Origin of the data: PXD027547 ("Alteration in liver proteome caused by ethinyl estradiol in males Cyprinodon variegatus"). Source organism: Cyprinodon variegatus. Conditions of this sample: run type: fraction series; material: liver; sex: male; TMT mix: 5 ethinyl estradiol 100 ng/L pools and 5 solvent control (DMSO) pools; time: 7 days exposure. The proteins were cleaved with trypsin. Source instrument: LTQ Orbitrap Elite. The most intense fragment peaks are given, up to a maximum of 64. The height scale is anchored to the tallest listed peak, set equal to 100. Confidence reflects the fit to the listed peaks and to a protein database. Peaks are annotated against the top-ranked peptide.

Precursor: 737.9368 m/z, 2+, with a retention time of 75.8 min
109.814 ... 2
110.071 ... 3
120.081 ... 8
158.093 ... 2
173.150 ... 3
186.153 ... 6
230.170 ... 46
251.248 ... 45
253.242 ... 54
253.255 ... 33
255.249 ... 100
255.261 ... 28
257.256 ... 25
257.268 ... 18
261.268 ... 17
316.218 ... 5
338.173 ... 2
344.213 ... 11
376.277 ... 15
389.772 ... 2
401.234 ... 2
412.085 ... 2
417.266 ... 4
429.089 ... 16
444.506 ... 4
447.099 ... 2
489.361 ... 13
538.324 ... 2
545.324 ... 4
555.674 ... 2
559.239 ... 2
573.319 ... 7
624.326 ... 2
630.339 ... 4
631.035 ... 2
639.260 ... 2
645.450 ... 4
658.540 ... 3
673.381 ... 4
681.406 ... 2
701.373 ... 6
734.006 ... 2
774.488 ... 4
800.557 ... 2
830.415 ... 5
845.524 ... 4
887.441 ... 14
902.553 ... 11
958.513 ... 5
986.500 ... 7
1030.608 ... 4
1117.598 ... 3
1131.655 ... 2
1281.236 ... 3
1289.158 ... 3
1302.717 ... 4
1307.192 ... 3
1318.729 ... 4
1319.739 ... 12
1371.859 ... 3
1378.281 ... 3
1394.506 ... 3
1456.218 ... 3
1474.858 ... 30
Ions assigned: 376.277 = y1 | 489.361 = y2 | 645.450 = y4 | 774.488 = y5 | 845.524 = y6 | 902.553 = y7 | 1030.608 = y8 | 1131.655 = y9 | 344.213 = b1 | 573.319 = b3 | 630.339 = b4 | 701.373 = b5 | 830.415 = b6 | 887.441 = b7 | 986.500 = b8 | 316.218 = a1 | 417.266 = a2 | 545.324 = a3 | 673.381 = a5 | 958.513 = a8 | 1474.858 = precursor | 230.170 = intact tag
Rank 1: [TMT6plex]-NTQGAEGVLK[TMT6plex] [99%]
Precursor mass error: +2.3 ppm
Intensity explained: 32%
Bond coverage: 9 of 9
Measured neutral mass: 1473.859 Da